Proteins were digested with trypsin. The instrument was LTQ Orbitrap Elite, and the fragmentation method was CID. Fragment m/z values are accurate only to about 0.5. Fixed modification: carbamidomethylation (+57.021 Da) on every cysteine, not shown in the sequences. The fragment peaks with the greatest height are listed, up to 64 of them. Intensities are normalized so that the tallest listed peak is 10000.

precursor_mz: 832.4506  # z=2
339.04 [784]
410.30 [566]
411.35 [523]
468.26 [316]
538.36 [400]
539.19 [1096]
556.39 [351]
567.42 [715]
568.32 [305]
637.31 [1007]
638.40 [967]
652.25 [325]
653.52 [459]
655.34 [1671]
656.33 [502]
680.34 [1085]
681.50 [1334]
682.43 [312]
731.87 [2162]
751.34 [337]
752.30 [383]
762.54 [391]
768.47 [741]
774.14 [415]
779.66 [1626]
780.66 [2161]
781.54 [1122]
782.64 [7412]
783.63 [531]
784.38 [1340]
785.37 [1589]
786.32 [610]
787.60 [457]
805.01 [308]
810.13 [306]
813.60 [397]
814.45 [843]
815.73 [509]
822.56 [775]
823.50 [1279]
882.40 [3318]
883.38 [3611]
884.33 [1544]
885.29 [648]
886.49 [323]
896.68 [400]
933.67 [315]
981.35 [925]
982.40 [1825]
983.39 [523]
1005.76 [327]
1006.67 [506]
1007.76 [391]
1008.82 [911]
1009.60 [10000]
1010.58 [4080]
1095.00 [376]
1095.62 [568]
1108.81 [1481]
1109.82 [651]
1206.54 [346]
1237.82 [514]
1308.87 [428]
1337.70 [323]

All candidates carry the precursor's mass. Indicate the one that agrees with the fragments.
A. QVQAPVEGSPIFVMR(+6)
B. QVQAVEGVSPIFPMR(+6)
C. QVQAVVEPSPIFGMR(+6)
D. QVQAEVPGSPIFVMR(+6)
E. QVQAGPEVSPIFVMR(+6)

The answer is D. Matched b and y ions: 7 for A, 7 for B, 5 for C, 10 for D and 6 for E.

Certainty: 99%
Peak labels: {"768.47": "y6", "1009.60": "y9 +PGS", "1108.81": "y10 +V", "1237.82": "y11 +E", "1308.87": "y12 +A", "556.39": "b5", "655.34": "b6 +V", "752.30": "b7 +P", "653.52": "y5-H2O", "410.30": "b4-NH3", "538.36": "b5-H2O", "539.19": "b5-NH3", "637.31": "b6-H2O", "823.50": "parent-H2O++", "656.33": "b6 isotope", "1010.58": "y9 isotope", "1109.82": "y10 isotope"}